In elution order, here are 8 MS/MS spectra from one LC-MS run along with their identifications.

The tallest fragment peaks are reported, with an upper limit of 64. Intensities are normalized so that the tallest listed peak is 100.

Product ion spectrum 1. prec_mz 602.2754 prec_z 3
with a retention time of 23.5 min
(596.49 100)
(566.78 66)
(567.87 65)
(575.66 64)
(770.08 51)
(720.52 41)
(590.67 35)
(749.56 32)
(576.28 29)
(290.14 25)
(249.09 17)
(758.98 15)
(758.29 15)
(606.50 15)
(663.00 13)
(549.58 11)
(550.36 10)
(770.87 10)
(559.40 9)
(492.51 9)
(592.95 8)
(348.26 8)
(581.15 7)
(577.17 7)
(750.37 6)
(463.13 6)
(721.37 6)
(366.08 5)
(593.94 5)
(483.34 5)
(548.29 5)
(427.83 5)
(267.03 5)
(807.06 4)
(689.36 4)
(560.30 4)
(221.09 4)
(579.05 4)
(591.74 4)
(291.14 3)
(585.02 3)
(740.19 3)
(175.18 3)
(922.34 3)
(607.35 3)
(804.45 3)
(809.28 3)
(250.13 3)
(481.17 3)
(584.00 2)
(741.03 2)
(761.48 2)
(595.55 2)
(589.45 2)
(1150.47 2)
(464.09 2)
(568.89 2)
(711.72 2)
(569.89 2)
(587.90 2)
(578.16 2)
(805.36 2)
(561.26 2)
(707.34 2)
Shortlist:
- EHVDILDENHPTDDR, 0.99
Mods: none | Chemical formula: C74H113N23O30 | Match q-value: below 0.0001 | Measured neutral mass: 1803.804 Da | Order not fixed by the main ion series: H10-D13
Peak identities:
y1+: 175.18
b2-H2O+: 249.09
b2+: 267.03
y2+: 290.14
b3-H2O+: 348.26
b3+: 366.08
y7++: 427.83
b4-H2O+: 463.13
b4-H2O+ iso1: 464.09
b4+: 481.17
y8++: 492.51
y9++: 549.58
y14+++: 559.40
b5-H2O+: 576.28
b5-H2O+ iso1: 577.17
b10-H2O++: 592.95
precursor-H2O+++: 596.49
y10++: 606.50
y11++: 663.00
b6-H2O+: 689.36
b6+: 707.34
y12++: 720.52
y6+: 740.19
b13-H2O++: 749.56
b13++: 758.29
y13++: 770.08
b7-H2O+: 804.45
b7-H2O+ iso1: 805.36

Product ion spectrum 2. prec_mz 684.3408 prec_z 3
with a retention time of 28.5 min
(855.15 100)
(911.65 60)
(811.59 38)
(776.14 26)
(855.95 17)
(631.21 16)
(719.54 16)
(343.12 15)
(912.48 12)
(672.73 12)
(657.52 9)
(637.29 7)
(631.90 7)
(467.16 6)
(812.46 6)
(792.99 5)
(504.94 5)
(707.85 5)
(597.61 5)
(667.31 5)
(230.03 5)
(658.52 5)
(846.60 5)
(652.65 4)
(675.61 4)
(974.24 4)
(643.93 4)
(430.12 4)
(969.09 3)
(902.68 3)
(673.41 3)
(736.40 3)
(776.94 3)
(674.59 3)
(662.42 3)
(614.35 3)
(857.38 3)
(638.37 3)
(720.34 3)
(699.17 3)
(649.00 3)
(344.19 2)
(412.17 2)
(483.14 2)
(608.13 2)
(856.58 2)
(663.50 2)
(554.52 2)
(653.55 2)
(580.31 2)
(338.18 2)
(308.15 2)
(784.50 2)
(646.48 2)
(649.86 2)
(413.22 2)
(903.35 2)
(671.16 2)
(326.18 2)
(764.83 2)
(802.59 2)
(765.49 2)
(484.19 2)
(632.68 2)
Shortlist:
- NDLSALNESVKDQGIEYR, 0.99
Mods: none | Chemical formula: C86H139N25O33 | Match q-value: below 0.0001 | Measured neutral mass: 2050.001 Da | Order not fixed by the main ion series: E8-D12, E16-R18
Peak identities:
b2+: 230.03
b3+: 343.12
b4-H2O+: 412.17
b4+: 430.12
y3+: 467.16
b5-H2O+: 483.14
b6+: 614.35
y5+: 637.29
y5+ iso1: 638.37
b12++: 643.93
y11++: 662.42
b13++: 707.85
y12++: 719.54
b14++: 736.40
y13++: 776.14
b15++: 792.99
y14++: 811.59
y15++: 855.15
y16++: 911.65
y17++: 969.09

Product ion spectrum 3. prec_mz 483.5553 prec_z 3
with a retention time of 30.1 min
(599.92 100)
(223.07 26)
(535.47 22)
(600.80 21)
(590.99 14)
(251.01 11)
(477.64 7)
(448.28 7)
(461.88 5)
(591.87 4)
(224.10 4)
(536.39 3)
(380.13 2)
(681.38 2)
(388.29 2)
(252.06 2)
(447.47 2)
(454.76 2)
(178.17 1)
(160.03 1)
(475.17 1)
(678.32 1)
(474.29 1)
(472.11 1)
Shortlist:
- SYEFFGAHFTDK, 0.90
Mods: none | Chemical formula: C69H89N15O20 | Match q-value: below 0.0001 | Measured neutral mass: 1447.644 Da | Order not fixed by the main ion series: F4-K12
Peak identities:
a2+: 223.07
b2+: 251.01
b3+: 380.13
precursor-H2O+++: 477.64
y9++: 535.47
y10-H2O++: 590.99
y10++: 599.92
y11++: 681.38

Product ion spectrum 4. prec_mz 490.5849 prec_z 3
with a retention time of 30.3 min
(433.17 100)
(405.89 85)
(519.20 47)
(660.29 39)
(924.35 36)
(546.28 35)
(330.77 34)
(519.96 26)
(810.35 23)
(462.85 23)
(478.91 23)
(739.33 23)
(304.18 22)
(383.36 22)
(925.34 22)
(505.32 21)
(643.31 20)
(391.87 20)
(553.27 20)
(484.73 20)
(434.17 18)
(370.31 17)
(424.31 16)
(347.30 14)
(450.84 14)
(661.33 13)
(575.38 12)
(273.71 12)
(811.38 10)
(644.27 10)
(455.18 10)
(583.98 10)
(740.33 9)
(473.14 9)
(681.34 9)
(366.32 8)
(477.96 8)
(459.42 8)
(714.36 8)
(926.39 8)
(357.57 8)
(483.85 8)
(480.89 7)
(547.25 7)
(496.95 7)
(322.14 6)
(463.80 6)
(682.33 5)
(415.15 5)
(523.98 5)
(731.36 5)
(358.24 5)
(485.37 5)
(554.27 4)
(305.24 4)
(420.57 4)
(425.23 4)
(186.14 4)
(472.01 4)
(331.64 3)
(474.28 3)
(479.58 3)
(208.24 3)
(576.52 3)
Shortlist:
- VPAGVEWANIEER, 0.99
Mods: none | Chemical formula: C65H100N18O21 | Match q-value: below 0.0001 | Measured neutral mass: 1468.733 Da | Order not fixed by the main ion series: V1-V5, E12-R13
Peak identities:
y4++: 273.71
y2+: 304.18
y5++: 330.77
y6++: 366.32
b7++: 370.31
b8++: 405.89
y3-H2O+: 415.15
b5+: 424.31
b5+ iso1: 425.23
y3+: 433.17
y3+ iso1: 434.17
y7++: 459.42
b9++: 462.85
precursor-H2O+++: 484.73
b10++: 519.20
y8++: 523.98
y4+: 546.28
y4+ iso1: 547.25
b6+: 553.27
b6+ iso1: 554.27
b11++: 583.98
y5-NH3+: 643.31
y5-NH3+ iso1: 644.27
y5+: 660.29
y5+ iso1: 661.33
y6-NH3+: 714.36
y6+: 731.36
b7+: 739.33
b7+ iso1: 740.33
b8+: 810.35
b8+ iso1: 811.38
b9+: 924.35
b9+ iso1: 925.34

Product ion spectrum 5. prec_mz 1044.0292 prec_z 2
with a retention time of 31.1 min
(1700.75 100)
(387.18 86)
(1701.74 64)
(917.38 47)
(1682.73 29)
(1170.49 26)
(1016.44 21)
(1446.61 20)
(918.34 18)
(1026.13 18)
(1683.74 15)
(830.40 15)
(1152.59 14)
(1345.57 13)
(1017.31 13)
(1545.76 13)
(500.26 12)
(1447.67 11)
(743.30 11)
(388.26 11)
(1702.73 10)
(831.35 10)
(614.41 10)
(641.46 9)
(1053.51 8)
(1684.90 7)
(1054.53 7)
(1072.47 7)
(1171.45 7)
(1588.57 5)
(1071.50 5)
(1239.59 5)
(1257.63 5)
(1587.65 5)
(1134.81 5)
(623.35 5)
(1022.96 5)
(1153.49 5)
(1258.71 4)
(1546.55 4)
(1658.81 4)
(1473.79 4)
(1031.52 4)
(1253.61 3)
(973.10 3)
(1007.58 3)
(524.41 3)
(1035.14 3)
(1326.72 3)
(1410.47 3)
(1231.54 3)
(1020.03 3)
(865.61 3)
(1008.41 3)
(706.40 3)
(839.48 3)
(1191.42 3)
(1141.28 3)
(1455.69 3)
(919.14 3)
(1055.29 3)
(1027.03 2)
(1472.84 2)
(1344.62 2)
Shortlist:
- VETVLVTDDVVSSENIPDR, 0.99
Mods: none | Chemical formula: C88H147N23O35 | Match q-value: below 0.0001 | Measured neutral mass: 2086.044 Da | Order not fixed by the main ion series: V1-V4, D8-V10, P17-R19
Peak identities:
y3+: 387.18
y3+ iso1: 388.26
y4+: 500.26
y5+: 614.41
b6-H2O+: 623.35
b6+: 641.46
y6+: 743.30
y7+: 830.40
y7+ iso1: 831.35
b8-H2O+: 839.48
y8+: 917.38
y8+ iso1: 918.34
y9+: 1016.44
y9+ iso1: 1017.31
precursor-H2O++: 1035.14
b10-H2O+: 1053.51
b10+: 1071.50
b11-H2O+: 1152.59
b11-H2O+ iso1: 1153.49
b11+: 1170.49
b11+ iso1: 1171.45
b12-H2O+: 1239.59
b12+: 1257.63
b12+ iso1: 1258.71
b13-H2O+: 1326.72
b13+: 1344.62
y12+: 1345.57
y13+: 1446.61
y13+ iso1: 1447.67
b14-H2O+: 1455.69
b14+: 1473.79
y14+: 1545.76
b15+: 1587.65
b15+ iso1: 1588.57
y15+: 1658.81
b16-H2O+: 1682.73
b16+: 1700.75
b16+ iso1: 1701.74

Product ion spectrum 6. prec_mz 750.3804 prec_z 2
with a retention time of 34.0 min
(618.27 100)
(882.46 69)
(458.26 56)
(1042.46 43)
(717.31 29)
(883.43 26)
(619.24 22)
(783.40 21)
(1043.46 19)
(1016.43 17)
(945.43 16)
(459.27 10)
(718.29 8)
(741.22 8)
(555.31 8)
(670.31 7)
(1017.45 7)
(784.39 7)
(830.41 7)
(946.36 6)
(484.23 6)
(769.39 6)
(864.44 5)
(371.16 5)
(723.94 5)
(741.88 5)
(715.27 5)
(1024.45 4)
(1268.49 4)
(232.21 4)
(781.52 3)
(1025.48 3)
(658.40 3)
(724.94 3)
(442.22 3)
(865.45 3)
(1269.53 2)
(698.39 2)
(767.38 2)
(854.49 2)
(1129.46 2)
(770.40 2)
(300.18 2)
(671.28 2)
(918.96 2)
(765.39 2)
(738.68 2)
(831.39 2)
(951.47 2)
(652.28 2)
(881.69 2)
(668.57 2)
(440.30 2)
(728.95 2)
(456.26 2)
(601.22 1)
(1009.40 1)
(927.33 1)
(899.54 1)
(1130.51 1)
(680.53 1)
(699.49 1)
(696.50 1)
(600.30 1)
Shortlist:
- AIDALADLVC[Carbamidomethyl]PEGR, 0.99
Mods: carbamidomethylation on C10 | Chemical formula: C63H106N18O22S | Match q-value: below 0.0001 | Measured neutral mass: 1498.746 Da | Order not fixed by the main ion series: A1-I2, P11-E12, G13-R14
Peak identities:
y2+: 232.21
b3+: 300.18
b4+: 371.16
y4+: 458.26
y4+ iso1: 459.27
b5+: 484.23
b6+: 555.31
y5+: 618.27
y5+ iso1: 619.24
b7-H2O+: 652.28
y12++: 658.40
b7+: 670.31
b7+ iso1: 671.28
y6+: 717.31
y6+ iso1: 718.29
precursor-H2O++: 741.22
b8-H2O+: 765.39
b8+: 783.40
b8+ iso1: 784.39
y7+: 830.41
y7+ iso1: 831.39
a9+: 854.49
b9-H2O+: 864.44
b9+: 882.46
b9+ iso1: 883.43
y8+: 945.43
y8+ iso1: 946.36
y9+: 1016.43
y9+ iso1: 1017.45
b10-H2O+: 1024.45
b10+: 1042.46
b10+ iso1: 1043.46
y10+: 1129.46
y10+ iso1: 1130.51
b12+: 1268.49
b12+ iso1: 1269.53

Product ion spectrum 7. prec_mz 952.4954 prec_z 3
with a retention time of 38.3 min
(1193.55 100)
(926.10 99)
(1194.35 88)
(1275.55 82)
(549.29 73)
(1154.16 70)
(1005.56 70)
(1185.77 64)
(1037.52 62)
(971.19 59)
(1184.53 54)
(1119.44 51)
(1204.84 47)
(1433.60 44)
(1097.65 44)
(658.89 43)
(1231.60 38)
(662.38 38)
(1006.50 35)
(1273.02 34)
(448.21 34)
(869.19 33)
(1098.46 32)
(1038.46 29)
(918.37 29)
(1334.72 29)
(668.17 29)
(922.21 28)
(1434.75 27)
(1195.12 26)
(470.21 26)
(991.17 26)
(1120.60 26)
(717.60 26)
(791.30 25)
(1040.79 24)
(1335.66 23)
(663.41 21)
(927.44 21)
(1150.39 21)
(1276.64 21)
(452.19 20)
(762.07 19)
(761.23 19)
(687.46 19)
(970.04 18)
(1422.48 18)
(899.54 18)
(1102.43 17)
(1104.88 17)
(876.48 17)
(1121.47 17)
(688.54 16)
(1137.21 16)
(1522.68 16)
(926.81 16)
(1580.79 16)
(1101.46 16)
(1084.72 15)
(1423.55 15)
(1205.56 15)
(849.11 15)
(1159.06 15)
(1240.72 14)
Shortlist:
- VVISAPAGNDLPTVVFGVNEDVLTADDK, 0.90
Mods: none | Chemical formula: C126H203N31O44 | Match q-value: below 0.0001 | Measured neutral mass: 2854.464 Da | Order not fixed by the main ion series: V1-I3, S4-A5, P6-L11, P12-V14, G17-V18, D21-V22, A25-K28
Peak identities:
y4+: 448.21
b5-H2O+: 452.19
b5+: 470.21
y5+: 549.29
b14-H2O++: 658.89
y6+: 662.38
y6+ iso1: 663.41
b14++: 668.17
b15++: 717.60
y7+ or y14++: 761.23
b16++ or b9-H2O+: 791.30
b18++: 869.19
y8+: 876.48
b19++: 926.10
y9+: 1005.56
y9+ iso1: 1006.50
b11+: 1037.52
b11+ iso1: 1038.46
b22++: 1097.65
y10-H2O+: 1101.46
y10-NH3+: 1102.43
y10+: 1119.44
y10+ iso1: 1120.60
b23++: 1154.16
y23++: 1193.55
b24++: 1204.84
y25++: 1273.02
y12+: 1275.55
y12+ iso1: 1276.64
b14+: 1334.72
b14+ iso1: 1335.66
y13+: 1422.48
y13+ iso1: 1423.55
b15+: 1433.60
b15+ iso1: 1434.75
b16+: 1580.79

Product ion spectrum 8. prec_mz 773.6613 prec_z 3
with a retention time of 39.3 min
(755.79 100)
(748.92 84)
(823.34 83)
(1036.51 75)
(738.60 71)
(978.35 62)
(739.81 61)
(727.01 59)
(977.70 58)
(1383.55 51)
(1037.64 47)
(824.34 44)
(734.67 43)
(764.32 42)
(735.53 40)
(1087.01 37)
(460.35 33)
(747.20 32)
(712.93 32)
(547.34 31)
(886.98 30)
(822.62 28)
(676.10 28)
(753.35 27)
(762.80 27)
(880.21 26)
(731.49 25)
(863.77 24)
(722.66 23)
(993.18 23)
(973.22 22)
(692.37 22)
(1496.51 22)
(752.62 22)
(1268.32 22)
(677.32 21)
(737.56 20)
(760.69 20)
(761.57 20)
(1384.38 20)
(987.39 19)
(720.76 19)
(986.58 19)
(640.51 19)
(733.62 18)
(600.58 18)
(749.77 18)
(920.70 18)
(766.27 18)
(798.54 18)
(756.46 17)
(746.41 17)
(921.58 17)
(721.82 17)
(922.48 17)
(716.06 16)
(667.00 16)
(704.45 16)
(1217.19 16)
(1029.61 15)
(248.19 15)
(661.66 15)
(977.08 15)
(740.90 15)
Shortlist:
- DEDQDEEEYDDIFESLVTK, 0.90
Mods: none | Chemical formula: C98H143N21O44 | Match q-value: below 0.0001 | Measured neutral mass: 2317.962 Da | Order not fixed by the main ion series: D1-D10, L16-V17
Peak identities:
y2+: 248.19
y4+: 460.35
y5+: 547.34
b11++: 692.37
b12++: 748.92
b13++: 822.62
y7+: 823.34
y7+ iso1: 824.34
b14++: 886.98
b8-NH3+: 973.22
b17++: 1036.51
b18++: 1087.01
b10+: 1268.32
b11+: 1383.55
b11+ iso1: 1384.38
b12+: 1496.51

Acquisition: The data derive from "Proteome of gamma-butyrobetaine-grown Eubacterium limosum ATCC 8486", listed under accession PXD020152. The sample material stems from Eubacterium limosum. The sample: strain: ATCC 8486; genome: CP019962.1; material: cells; treatment: gamma-butyrobetaine as growth substrate; dose: 50 mM; medium: defined anaerobic low salt medium. Cleaved with trypsin. The peptides were measured on Orbitrap Fusion. The fragment scans are low resolution (about ±0.5 m/z).